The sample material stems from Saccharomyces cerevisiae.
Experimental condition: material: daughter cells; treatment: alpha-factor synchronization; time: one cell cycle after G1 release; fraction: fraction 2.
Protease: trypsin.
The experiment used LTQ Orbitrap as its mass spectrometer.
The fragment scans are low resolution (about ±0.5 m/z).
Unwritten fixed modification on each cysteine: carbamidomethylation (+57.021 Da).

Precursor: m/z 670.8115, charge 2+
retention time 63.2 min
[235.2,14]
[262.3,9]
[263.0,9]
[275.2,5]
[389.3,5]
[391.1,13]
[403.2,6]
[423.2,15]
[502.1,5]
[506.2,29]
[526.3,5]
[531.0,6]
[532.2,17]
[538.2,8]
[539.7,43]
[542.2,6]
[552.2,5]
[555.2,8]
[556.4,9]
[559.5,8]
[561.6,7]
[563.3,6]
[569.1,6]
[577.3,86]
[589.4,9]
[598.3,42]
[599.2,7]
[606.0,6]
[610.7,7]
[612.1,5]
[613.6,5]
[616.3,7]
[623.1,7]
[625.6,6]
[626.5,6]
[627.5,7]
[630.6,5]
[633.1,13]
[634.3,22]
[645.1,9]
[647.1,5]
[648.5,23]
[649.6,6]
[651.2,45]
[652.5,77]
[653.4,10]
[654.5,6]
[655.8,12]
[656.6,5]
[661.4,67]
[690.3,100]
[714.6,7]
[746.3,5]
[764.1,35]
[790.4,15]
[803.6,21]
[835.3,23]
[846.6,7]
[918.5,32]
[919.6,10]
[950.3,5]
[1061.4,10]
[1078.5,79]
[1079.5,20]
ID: YVCDIIADESR
Certainty: very high, 99%
Other candidates: n/a
PTMs: only the fixed ones
Calculated mass: 1339.6078 Da
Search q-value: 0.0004
Organism: Saccharomyces cerevisiae
Precursor neutral mass: 1339.608 Da
Residues whose order the peaks leave open: S10-R11
Assigned peaks: 690.3 y6 | 577.3 y5 | 1078.5 y9 | 661.4 parent-H2O^2 | 651.2 b5 | 539.7 y9^2 | 918.5 y8 | 506.2 y4 | 835.3 b7 | 803.6 y7 | 423.2 b3 | 235.2 a2 | 391.1 y3 | 919.6 y8 iso1 | 1061.4 b9-H2O or y9-NH3 | 589.4 y10^2 | 263.0 b2 | 262.3 y2 | 538.2 b4 | 746.3 b6-H2O | 950.3 b8